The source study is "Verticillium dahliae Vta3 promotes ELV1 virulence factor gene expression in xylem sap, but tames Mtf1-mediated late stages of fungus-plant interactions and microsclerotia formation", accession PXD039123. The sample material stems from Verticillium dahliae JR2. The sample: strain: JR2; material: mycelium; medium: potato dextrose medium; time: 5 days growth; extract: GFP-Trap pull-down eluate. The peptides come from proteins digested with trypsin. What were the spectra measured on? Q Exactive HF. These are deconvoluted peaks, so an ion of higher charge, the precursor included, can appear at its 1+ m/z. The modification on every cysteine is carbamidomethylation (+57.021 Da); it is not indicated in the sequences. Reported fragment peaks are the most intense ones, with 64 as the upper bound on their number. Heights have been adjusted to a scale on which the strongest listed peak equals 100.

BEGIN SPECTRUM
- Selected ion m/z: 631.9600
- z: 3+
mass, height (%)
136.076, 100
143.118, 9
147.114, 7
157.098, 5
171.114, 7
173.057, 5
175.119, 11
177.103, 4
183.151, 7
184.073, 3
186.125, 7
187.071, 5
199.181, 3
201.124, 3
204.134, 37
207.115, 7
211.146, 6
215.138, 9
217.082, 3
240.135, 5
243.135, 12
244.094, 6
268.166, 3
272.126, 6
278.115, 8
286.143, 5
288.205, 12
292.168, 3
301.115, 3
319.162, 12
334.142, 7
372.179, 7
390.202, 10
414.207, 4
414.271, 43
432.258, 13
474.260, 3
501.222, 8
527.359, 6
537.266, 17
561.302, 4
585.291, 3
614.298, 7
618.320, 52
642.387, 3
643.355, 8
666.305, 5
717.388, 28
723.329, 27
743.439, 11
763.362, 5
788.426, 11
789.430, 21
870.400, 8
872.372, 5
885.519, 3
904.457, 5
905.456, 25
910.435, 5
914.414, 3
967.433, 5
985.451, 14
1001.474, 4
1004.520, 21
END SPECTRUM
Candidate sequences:
  VGDYKEAFNFGEFADGK | very high
Mods: none; Molecular formula: C87H120N20O28; Precursor mass error: +0.0 ppm; Explained intensity: 38%; Bond coverage: 12 of 16; Precursor neutral mass: 1892.858 Da
Peak assignments: immonium Y 136.076; y(1) 147.114; b(2) 157.098; y(2)-H2O 186.125; y(2) 204.134; ADG internal 244.094; b(3) 272.126; y(3) 319.162; FGE internal 334.142; y(4) 390.202; y(5) 537.266; y(6) 666.305; y(7) 723.329; b(7) 763.362; y(8) 870.400; b(8) 910.435; y(9)-NH3 967.433